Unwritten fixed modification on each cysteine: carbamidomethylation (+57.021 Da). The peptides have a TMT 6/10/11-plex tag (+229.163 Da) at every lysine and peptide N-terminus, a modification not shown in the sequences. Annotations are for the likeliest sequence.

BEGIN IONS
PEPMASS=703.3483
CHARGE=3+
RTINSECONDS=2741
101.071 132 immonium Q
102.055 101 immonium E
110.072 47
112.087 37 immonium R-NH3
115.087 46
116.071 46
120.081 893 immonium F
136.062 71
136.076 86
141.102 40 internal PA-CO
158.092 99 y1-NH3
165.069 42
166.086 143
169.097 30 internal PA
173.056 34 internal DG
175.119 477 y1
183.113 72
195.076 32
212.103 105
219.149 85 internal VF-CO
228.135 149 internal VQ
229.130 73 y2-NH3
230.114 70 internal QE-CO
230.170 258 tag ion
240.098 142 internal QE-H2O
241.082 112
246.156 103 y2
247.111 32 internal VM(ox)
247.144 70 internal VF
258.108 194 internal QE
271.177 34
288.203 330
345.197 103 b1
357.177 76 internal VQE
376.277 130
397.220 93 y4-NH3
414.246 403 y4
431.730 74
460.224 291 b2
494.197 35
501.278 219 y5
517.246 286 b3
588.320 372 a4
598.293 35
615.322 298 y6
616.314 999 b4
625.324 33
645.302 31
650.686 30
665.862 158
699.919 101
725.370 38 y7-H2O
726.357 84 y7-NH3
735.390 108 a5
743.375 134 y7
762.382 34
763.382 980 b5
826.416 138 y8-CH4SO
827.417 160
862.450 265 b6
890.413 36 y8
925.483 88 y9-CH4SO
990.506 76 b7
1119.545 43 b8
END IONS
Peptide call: DDGVFVQEVM(ox)QNSPAAR (99%)
Modified residues: oxidation on M10
Chemical formula: C86[13C]4H143N24[15N]O31S
Monoisotopic mass: 2107.0207 Da
Bonds covered: 15 of 16
Protein: AHNAK nucleoprotein (Ahnak, E9Q616)
Residues: 30-46
Species: Mus musculus
Order taken from the database: P14-A15

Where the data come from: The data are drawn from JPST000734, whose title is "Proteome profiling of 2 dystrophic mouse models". In terms of species, the sample is from Mus musculus. Cleaved with trypsin. Acquisition details: instrument Q Exactive, fragmentation HCD.